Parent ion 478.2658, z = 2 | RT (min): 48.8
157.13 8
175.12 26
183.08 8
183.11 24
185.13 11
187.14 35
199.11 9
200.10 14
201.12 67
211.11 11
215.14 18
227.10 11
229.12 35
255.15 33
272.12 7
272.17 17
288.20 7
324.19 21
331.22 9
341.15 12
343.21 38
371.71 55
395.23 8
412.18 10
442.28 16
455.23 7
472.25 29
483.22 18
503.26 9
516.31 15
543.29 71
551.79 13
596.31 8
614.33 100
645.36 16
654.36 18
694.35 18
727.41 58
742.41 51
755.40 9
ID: EVIAAEAPR, confident
Mods: none
Elemental formula: C41H70N12O14
Theoretical neutral mass: 954.5134 Da
Error: +3.8 ppm
Matched intensity: 58%
From protein: CobW (SPO2862, Q5LPI6)
Location: 199-207
Residues whose order the peaks leave open: E1-V2
Peak assignments:
157.13: internal IA-CO
175.12: y1
185.13: internal IA
201.12: a2
211.11: b2-H2O
229.12: b2
255.15: y2-NH3
272.12: internal AAE
272.17: y2
324.19: b3-H2O
343.21: y3
395.23: b4-H2O
455.23: y4-NH3
472.25: y4
543.29: y5
596.31: y6-H2O
614.33: y6
727.41: y7

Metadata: The study covers Alteromonas macleodii and Ruegeria pomeroyi DSS-3. Conditions of this sample: strain: DSS-3; material: cells; medium: acetate. Digest: trypsin. The spectra were recorded on Orbitrap Fusion.